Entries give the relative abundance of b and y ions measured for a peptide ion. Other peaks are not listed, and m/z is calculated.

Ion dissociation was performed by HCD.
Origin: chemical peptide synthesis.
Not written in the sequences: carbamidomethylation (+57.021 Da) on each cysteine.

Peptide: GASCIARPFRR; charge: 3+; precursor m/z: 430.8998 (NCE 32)
129.066 87 b2
175.119 76 y1
216.098 6 b3
288.174 10 y4++
366.225 5 y5++
401.743 26 y6++
458.285 38 y7++
538.301 47 y8++
558.790 3 b10++
575.341 10 y4
581.817 100 y9++
617.335 3 y10++

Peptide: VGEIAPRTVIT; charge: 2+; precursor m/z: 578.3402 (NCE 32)
120.066 18 y1
157.097 33 b2
233.150 12 y2
286.140 69 b3
343.713 1 y6++
362.211 1 b7++
379.232 1 y7++
399.224 9 b4
412.735 5 b8++
435.774 1 y8++
462.269 3 b9++
470.261 5 b5
518.811 1 b10++
589.367 3 y5
686.420 100 y6
723.415 1 b7
757.457 92 y7
824.462 12 b8
870.541 43 y8
923.531 34 b9
999.583 9 y9
1036.615 12 b10
1056.605 38 y10

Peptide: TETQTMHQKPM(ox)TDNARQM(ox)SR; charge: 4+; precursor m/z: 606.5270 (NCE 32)
175.119 4 y1
231.098 67 b2
332.145 6 b3
439.717 16 y7++
446.868 12 y11+++
460.204 3 b4
489.566 6 y12+++
561.251 7 b5
577.939 28 y14+++
621.619 12 y15+++
655.301 35 y16+++
665.300 5 b11++
669.798 36 y11++
697.988 15 y17+++
731.670 100 y18+++
733.846 11 y12++
774.684 9 y19+++
797.875 13 y13++
866.404 10 y14++
931.925 4 y15++
982.448 4 y16++

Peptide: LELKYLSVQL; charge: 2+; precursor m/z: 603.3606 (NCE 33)
132.102 19 y1
243.134 100 b2
260.160 28 y2
356.218 10 b3
359.229 2 y3
424.250 4 b7++
473.784 2 b8++
484.313 6 b4
647.376 18 b5
760.460 20 b6
847.492 43 b7
850.503 8 y7
946.561 31 b8
963.587 16 y8
1074.619 3 b9
1092.630 2 y9

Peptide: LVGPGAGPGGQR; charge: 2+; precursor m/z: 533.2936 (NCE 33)
175.119 26 y1
213.160 21 b2
398.707 100 y9++
427.217 95 y10++
514.273 39 y5
571.295 68 y6
642.332 16 y7
699.353 40 y8
796.406 24 y9
853.427 85 y10

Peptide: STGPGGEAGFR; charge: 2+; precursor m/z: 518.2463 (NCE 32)
175.119 7 y1
189.087 13 b2
246.108 1 b3
322.187 2 y2
379.209 10 y3
395.696 100 y8++
424.206 74 y9++
450.246 24 y4
474.730 4 y10++
579.289 10 y5
636.310 20 y6
693.331 47 y7
790.384 25 y8
847.406 38 y9

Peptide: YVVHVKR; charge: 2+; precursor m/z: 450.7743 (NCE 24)
175.119 30 y1
263.139 50 b2
270.174 27 y4++
319.708 99 y5++
369.243 28 y6++
402.282 19 y3
499.266 17 b4
539.341 41 y4
638.410 100 y5

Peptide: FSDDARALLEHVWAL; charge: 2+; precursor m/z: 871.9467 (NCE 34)
132.102 2 y1
203.139 2 y2
235.108 3 b2
350.135 1 b3
389.218 4 y3
438.714 1 b8++
465.162 1 b4
495.256 2 b9++
559.777 4 b10++
625.346 2 y5
628.307 100 b11++
639.870 1 y11++
677.841 23 b12++
692.300 3 b6
763.337 2 b7
770.881 5 b13++
806.399 21 b14++
876.421 8 b8
989.505 16 b9
1118.548 78 b10
1255.607 18 b11
1354.675 8 b12

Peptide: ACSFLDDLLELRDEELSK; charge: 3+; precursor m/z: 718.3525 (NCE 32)
147.113 25 y1
232.075 32 b2
234.145 21 y2
347.229 9 y3
730.386 20 y12++
787.899 35 y13++
844.441 49 y14++
917.975 49 y15++
961.491 100 y16++
989.526 11 y8
1118.569 13 y9

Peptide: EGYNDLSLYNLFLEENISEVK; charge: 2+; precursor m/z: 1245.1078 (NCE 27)
147.113 14 y1
246.181 22 y2
462.256 50 y4
464.178 10 b4
579.205 22 b5
689.383 24 y6
692.289 23 b6
779.321 15 b7
818.425 35 y7
892.405 15 b8
947.468 61 y8
1060.552 54 y9
1169.511 11 b10
1207.620 100 y10
1282.595 21 b11
1320.705 32 y11
1429.663 11 b12
1434.747 95 y12
1597.811 94 y13
1710.895 31 y14
1797.927 41 y15

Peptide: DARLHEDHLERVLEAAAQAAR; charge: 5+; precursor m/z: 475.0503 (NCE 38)
159.100 3 y3++
175.119 63 y1
223.130 2 y4++
246.156 41 y2
297.161 5 b5++
317.193 100 y3
343.172 6 b3
361.683 5 b6++
419.196 18 b7++
445.252 48 y4
456.257 3 b4
458.229 28 b11+++
487.726 19 b8++
491.252 19 b12+++
516.289 22 y5
528.946 23 b13+++
544.268 5 b9++
571.960 74 b14+++
587.326 4 y6
593.315 9 b5
595.639 45 b15+++
608.789 2 b10++
619.318 5 b16+++
686.839 10 b11++
699.397 4 y13++
722.358 22 b6
736.374 10 b12++
792.916 12 b13++
837.385 35 b7
857.437 84 b14++
892.956 28 b15++
928.474 9 b16++

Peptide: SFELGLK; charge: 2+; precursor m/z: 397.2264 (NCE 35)
147.113 45 y1
235.108 30 b2
260.197 20 y2
317.218 60 y3
353.710 5 y6++
364.150 5 b3
430.302 57 y4
559.345 100 y5
706.413 20 y6

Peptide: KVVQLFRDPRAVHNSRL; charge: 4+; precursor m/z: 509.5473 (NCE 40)
132.102 3 y1
228.171 1 b2
288.203 1 y2
313.672 1 y5++
327.239 1 b3
350.537 2 y9+++
363.206 1 y6++
375.235 1 y3
398.725 1 y7++
436.279 1 b7++
476.775 1 y8++
489.278 2 y4
493.793 5 b8++
516.304 2 b13+++
525.302 100 y9++
603.339 1 y15+++
626.337 3 y5
636.362 1 y16+++
725.405 1 y6
734.400 1 y12++
796.442 4 y7
986.578 1 b8

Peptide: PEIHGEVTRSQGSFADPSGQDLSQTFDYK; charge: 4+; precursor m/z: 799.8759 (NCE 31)
147.113 10 y1
227.103 23 b2
310.176 30 y2
340.187 13 b3
425.203 14 y3
477.246 12 b4
571.273 8 b16+++
572.271 14 y4
617.812 6 b11++
646.323 8 b12++
663.310 7 b6
673.319 17 y5
689.839 17 b13++
743.346 13 y13++
762.378 5 b7
763.373 13 b14++
798.892 20 b15++
801.378 10 y6
845.398 3 y23+++
856.405 100 b16++
863.426 4 b8
888.410 39 y7
888.412 39 y24+++
904.932 5 b17++
948.448 9 b18++
976.958 6 b19++
1001.494 15 y8
1019.527 3 b9
1040.988 4 b20++
1089.485 3 y20++
1098.501 12 b21++
1116.521 21 y9
1244.579 3 y10
1301.601 5 y11
1485.686 4 y13
1485.697 4 y27++
1711.803 3 b16